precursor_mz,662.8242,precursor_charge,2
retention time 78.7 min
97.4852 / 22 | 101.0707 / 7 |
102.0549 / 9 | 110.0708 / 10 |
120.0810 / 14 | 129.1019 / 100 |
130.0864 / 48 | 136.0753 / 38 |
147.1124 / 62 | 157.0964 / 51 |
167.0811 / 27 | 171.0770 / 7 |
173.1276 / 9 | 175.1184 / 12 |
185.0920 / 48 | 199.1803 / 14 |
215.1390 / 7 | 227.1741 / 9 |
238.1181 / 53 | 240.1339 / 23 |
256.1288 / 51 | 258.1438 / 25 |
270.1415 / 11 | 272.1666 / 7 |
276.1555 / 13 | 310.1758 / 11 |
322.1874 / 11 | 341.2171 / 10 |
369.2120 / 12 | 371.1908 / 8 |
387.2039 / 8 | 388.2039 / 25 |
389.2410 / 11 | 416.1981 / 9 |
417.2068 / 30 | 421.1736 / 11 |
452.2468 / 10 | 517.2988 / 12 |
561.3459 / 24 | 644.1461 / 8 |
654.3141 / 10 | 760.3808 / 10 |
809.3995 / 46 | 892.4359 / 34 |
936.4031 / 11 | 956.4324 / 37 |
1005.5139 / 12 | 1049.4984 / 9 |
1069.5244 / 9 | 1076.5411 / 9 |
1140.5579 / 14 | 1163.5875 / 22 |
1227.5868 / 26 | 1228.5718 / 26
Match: PSALM[+15.9949]YEQLEK [99%]
PTMs: oxidation on M5 | Calculated mass: 1323.6381 Da | Precursor mass error: -3.2 ppm | Backbone bonds with an ion: 9 of 10 | Protein's organism: Saccharomyces cerevisiae | Observed mass: 1323.634 Da
Fragment assignments: {"y1-H2O": 129.10, "y1": 147.11, "b3-H2O": 238.12, "a2": 157.10, "b3": 256.13, "y1-NH3": 130.09, "b2": 185.09, "y6": 809.40, "immonium Y": 136.08, "y7": 956.43, "y7-CH4SO": 892.44, "b2-H2O": 167.08, "y10": 1227.59, "y2-H2O": 258.14, "y10-CH4SO": 1163.59, "y9": 1140.56, "y2": 276.16, "b4": 369.21, "y4": 517.30, "y3": 389.24, "b8": 936.40, "internal YEQ": 421.17, "a4": 341.22, "b5-CH4SO": 452.25, "parent-NH3++": 654.31, "y8": 1069.52, "b9": 1049.50, "immonium E": 102.05, "internal EQL": 371.19, "immonium Q": 101.07}

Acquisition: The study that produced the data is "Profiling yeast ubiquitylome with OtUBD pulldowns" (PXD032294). The biological source of the sample is Saccharomyces cerevisiae. Recorded for this sample: material: whole cell lysate, affinity pulldown eluate; medium: YPD; time: mid-exponential phase. Digestion enzyme: trypsin. Source instrument: Q Exactive.